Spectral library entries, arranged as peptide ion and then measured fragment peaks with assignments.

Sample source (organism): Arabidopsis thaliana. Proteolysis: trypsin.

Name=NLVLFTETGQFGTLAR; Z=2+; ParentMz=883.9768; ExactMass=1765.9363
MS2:
* Masse 141.1013 Int. 2
* Masse 155.1169 Int. 3
* Masse 175.1180 Int. 5 = y1
* Masse 183.1118 Int. 6
* Masse 185.1639 Int. 3 = int LV-CO
* Masse 200.1382 Int. 35 = a2
* Masse 211.1069 Int. 1 = b2-NH3
* Masse 213.1586 Int. 5 = int LV
* Masse 228.1331 Int. 41 = b2
* Masse 233.1638 Int. 3 = int LF-CO
* Masse 246.1547 Int. 4 = y2
* Masse 249.1229 Int. 1 = int FT
* Masse 261.1580 Int. 2 = int LF
* Masse 268.1640 Int. 6
* Masse 282.1792 Int. 2
* Masse 299.2062 Int. 7 = a3
* Masse 309.1907 Int. 4 = b3-H2O
* Masse 310.1736 Int. 5 = b3-NH3
* Masse 327.2008 Int. 67 = b3
* Masse 341.2149 Int. 1
* Masse 359.2390 Int. 3 = y3
* Masse 362.2058 Int. 1 = int LFT
* Masse 375.2006 Int. 4
* Masse 423.2576 Int. 2 = b4-NH3
* Masse 429.2474 Int. 3
* Masse 440.2841 Int. 12 = b4
* Masse 443.2621 Int. 2 = y4-NH3
* Masse 460.2851 Int. 3 = y4
* Masse 474.2689 Int. 2
* Masse 488.2842 Int. 3
* Masse 517.3066 Int. 10 = y5
* Masse 542.3301 Int. 2
* Masse 559.3586 Int. 2 = a5
* Masse 568.1191 Int. 2
* Masse 587.3546 Int. 3 = b5
* Masse 655.3241 Int. 2 = y12-H2O 2+
* Masse 664.3759 Int. 12 = y6
* Masse 671.3801 Int. 2
* Masse 688.4016 Int. 1 = b6
* Masse 711.8702 Int. 2 = y13-H2O 2+
* Masse 792.4320 Int. 5 = y7
* Masse 849.4510 Int. 31 = y8
* Masse 874.9642 Int. 1 = precursor-H2O 2+
* Masse 950.4995 Int. 42 = y9
* Masse 1061.5255 Int. 4 = y10-H2O
* Masse 1079.5409 Int. 35 = y10
* Masse 1136.5641 Int. 3
* Masse 1162.5791 Int. 6 = y11-H2O
* Masse 1180.5886 Int. 79 = y11
* Masse 1283.6154 Int. 2
* Masse 1309.6462 Int. 10 = y12-H2O
* Masse 1327.6573 Int. 99 = y12
* Masse 1396.7155 Int. 3
* Masse 1422.7216 Int. 8 = y13-H2O
* Masse 1440.7406 Int. 100 = y13
* Masse 1521.7968 Int. 2 = b14
* Masse 1539.8137 Int. 21 = y14
$$$$
Assignment confidence: very high